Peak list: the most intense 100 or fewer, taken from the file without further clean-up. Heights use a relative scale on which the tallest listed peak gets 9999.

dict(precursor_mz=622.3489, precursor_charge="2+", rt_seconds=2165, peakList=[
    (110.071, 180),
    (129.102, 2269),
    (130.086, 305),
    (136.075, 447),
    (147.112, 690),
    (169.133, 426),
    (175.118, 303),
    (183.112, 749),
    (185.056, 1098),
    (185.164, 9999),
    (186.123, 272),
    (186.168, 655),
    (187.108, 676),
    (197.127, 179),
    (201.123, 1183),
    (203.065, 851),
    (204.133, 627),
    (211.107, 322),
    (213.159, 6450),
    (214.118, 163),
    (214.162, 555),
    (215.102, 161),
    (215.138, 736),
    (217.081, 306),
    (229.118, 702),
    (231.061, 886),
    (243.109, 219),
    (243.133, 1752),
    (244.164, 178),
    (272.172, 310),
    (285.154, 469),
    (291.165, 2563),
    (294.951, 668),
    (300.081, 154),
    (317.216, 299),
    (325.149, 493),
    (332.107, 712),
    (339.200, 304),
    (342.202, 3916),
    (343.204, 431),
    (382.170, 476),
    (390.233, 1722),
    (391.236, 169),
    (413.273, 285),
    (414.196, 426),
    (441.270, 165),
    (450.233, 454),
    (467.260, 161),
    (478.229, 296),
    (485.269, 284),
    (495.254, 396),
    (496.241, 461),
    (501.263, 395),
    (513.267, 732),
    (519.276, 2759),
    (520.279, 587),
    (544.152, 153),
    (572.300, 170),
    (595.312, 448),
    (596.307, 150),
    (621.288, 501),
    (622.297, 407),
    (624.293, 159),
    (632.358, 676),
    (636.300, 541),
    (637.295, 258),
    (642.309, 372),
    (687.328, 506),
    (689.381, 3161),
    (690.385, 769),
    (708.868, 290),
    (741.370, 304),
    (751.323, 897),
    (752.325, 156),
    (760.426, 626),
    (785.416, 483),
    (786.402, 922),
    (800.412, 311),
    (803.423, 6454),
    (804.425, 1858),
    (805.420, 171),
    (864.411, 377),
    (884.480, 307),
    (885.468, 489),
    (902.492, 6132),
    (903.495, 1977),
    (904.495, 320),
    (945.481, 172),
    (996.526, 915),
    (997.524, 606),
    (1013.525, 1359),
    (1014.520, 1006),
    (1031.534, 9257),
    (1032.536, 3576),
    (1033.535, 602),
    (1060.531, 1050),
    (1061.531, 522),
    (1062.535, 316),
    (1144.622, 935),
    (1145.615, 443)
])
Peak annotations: y1 (147.112); y2 (204.133); y3 (291.165); y4 (390.233); y5 (519.276); y6 (632.358); y7 (689.381); y8 (803.423); y9 (902.492); y10 (1031.534); y11 (1144.622); b2 (213.159); b3 (342.202); b4 (441.270); y1-H2O (129.102); y1-NH3 (130.086); y2-H2O (186.123); y2-NH3 (187.108); y5-H2O (501.263); y8-H2O (785.416); y8-NH3 (786.402); y9-H2O (884.480); y9-NH3 (885.468); y10-H2O (1013.525); b6-NH3 (595.312); a2 (185.164); a4 (413.273); int. EV-CO (201.123); int. EV-H2O (211.107); int. VN (214.118); int. LE-CO (215.138); int. EV (229.118); int. LE (243.133); int. NGI (285.154); int. NGIE (414.196); a2 iso1 (186.168); b2 iso1 (214.162); b3 iso1 (343.204); y4 iso1 (391.236); y5 iso1 (520.279); y7 iso1 (690.385); y8 iso1 (804.425); y9 iso1 (903.495); y9 iso2 (904.495); y10-H2O iso1 (1014.520); y10 iso1 (1032.536); y10 iso2 (1033.535)
Proposed sequence: VLEVNGIEVSGK
Match probability: 99%
Other possibilities: none close
Modified residues: none
Error: +1.0 ppm
Matched intensity: 78%
Bonds covered: 11 of 11
Protein's organism: Homo sapiens
Residues whose order the peaks leave open: none

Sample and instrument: The biological material was derived from Homo sapiens. Fragmentation by HCD.